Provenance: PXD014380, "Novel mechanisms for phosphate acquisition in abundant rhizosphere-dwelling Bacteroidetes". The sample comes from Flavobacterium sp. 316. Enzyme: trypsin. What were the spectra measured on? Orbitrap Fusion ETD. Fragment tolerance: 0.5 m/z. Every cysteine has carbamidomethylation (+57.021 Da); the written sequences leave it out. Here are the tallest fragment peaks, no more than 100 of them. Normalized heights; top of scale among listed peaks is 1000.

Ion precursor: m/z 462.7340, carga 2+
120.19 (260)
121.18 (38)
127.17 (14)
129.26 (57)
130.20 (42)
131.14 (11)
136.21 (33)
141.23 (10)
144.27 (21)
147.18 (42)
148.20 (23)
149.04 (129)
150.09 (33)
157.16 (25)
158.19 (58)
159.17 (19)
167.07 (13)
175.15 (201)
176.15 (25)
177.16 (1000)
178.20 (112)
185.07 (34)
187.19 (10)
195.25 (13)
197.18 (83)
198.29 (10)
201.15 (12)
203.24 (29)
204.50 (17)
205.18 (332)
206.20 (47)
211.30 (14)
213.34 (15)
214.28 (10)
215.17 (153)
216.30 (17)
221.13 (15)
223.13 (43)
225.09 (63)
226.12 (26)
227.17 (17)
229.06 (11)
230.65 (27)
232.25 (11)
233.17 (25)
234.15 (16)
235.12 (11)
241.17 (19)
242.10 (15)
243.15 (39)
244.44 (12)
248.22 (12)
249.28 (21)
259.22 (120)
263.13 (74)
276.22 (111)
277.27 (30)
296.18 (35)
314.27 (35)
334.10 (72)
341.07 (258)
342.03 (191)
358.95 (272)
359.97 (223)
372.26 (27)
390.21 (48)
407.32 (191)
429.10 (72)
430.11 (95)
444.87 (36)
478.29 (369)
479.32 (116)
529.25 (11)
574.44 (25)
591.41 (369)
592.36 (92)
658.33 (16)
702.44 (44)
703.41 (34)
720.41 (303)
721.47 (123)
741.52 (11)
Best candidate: GFELAMTR
Conf.: secure
Close rivals: -
Modified residues: none | Elemental formula: C40H65N11O12S | Precursor mass error: -0.0 ppm | Backbone bonds with an ion: 6 of 7
Peak identities: imm F = 120.19, y1-H2O = 157.16, y1-NH3 = 158.19, y1 = 175.15, a2 = 177.16, b2 = 205.18, y2-NH3 = 259.22, y2 = 276.22, y5(2+) = 296.18, b3 = 334.10, y3-NH3 = 390.21, y3 = 407.32, y4 = 478.29, y4 iso1 = 479.32, y5-NH3 = 574.44, y5 = 591.41, y5 iso1 = 592.36, y6-H2O = 702.44, y6 = 720.41, y6 iso1 = 721.47